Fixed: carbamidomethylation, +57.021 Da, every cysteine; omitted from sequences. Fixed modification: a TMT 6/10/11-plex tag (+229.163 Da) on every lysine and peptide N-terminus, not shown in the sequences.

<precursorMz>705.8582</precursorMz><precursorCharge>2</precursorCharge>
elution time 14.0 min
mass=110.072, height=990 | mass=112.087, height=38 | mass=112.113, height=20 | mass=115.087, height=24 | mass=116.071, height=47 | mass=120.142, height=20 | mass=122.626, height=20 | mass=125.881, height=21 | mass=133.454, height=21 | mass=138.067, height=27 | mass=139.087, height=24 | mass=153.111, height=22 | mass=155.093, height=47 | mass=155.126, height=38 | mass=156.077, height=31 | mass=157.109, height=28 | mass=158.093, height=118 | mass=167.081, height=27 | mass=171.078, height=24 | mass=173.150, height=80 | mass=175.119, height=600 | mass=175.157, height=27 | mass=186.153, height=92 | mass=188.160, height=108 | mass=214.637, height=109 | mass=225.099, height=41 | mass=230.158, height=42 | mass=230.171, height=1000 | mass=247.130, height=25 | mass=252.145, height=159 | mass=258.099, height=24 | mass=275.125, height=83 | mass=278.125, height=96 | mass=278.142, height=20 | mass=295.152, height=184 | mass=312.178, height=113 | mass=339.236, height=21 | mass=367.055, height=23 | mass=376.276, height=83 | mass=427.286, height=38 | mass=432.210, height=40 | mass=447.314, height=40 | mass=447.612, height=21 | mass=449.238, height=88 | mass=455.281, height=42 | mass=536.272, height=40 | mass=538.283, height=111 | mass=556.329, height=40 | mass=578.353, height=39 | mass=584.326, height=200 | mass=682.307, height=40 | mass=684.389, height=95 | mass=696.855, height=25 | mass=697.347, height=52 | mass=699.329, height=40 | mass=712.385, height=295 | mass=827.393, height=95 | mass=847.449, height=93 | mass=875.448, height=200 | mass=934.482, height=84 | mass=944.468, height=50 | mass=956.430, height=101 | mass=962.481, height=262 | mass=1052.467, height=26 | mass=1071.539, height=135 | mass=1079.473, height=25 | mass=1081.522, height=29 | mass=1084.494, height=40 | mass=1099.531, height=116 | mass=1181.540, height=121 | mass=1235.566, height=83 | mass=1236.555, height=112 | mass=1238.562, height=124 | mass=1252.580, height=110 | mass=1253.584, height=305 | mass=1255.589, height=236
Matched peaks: [(175.119, "y1"), (312.178, "y2"), (449.238, "y3"), (536.272, "y4"), (699.329, "y5"), (827.393, "y6"), (956.430, "y7"), (1084.494, "y8"), (455.281, "b2"), (584.326, "b3"), (712.385, "b4"), (875.448, "b5"), (962.481, "b6"), (1099.531, "b7"), (157.109, "y1-H2O"), (158.093, "y1-NH3"), (295.152, "y2-NH3"), (432.210, "y3-NH3"), (682.307, "y5-NH3"), (944.468, "b6-H2O"), (1081.522, "b7-H2O"), (427.286, "a2"), (556.329, "a3"), (684.389, "a4"), (847.449, "a5"), (934.482, "a6"), (1071.539, "a7"), (696.855, "prec-H2O^2+"), (697.347, "prec-NH3^2+"), (225.099, "int. SH"), (247.130, "int. HH-CO"), (275.125, "int. HH"), (110.072, "imm(H)"), (112.087, "imm(R-NH3)"), (230.171, "intact tag")]
Best match: PQEQYSHHR
How sure: firm, 99%
Also possible: none in contention
PTMs: only the fixed ones
Theoretical neutral mass: 1409.7003 Da
Error: +1.1 ppm
Matched intensity: 67%
Bonds covered: 8 of 8
Measured neutral mass: 1409.702 Da

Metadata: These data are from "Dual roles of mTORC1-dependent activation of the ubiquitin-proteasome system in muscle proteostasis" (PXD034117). Sample species: Mus musculus. Experimental condition: material: skeletal muscle. Enzymatic digestion was performed using trypsin. The spectra were recorded on Q Exactive HF.